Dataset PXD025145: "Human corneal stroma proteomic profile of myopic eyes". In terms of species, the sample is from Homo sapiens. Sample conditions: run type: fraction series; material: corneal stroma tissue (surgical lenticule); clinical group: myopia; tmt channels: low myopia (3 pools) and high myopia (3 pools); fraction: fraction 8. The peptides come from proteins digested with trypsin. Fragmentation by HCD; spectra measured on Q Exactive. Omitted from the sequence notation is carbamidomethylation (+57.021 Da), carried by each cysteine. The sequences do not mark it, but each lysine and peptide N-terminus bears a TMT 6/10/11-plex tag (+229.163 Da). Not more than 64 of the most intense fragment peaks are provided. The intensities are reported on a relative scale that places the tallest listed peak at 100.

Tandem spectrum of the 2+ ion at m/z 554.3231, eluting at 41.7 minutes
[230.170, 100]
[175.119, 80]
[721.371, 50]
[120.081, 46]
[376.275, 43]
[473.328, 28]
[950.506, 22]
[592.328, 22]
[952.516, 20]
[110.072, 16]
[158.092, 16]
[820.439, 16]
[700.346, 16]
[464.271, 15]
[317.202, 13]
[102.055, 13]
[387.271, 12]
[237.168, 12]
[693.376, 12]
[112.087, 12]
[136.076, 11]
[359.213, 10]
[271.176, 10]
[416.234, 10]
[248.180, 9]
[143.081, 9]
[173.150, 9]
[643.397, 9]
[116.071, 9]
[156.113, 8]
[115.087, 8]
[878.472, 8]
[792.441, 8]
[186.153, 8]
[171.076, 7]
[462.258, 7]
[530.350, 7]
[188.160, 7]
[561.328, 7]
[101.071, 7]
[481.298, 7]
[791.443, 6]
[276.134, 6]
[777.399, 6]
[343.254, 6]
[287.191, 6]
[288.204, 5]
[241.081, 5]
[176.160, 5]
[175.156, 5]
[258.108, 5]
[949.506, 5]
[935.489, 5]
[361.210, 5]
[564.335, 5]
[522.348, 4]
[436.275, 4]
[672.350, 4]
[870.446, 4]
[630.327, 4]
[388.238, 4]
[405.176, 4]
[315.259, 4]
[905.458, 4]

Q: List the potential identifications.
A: SFQEVLR
Chance of being right: 99%
Not ruled out: -

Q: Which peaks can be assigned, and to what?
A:
  101.07 Imm-Q
  102.06 Imm-E
  112.09 Imm-R-NH3
  120.08 Imm-F
  158.09 y1-NH3+
  175.12 y1+
  230.17 whole tag
  271.18 y2-NH3+
  288.20 y2+
  317.20 b1+
  387.27 y3+
  405.18 internal FQE
  436.28 a2+
  464.27 b2+
  564.34 a3+
  592.33 b3+
  693.38 a4+
  721.37 b4+
  791.44 y6+
  792.44 a5+
  820.44 b5+

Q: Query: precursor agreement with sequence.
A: +2.7 ppm, based on a calculated m/z of 554.3216.

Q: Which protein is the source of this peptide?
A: Collagen alpha-3(VI) chain (COL6A3, P12111), residues 1654 to 1660.

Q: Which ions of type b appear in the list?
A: b1, b2, b3, b4 and b5.